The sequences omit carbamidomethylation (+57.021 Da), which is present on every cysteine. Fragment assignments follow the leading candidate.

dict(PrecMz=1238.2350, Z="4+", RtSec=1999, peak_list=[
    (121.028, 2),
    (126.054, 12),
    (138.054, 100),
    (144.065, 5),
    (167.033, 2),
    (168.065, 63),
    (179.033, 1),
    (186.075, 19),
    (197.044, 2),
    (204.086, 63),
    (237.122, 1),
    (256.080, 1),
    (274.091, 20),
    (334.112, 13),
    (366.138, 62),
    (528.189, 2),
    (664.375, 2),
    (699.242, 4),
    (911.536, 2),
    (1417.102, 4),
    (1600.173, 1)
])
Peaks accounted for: no ion series assigned
Call: no peptide assigned
Measured neutral mass: 4948.911 Da

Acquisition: Organism: Equus caballus. Sample details: material: pregnant mare serum gonadotropin product; product: company A. The protease here was trypsin. The instrument used was Q Exactive.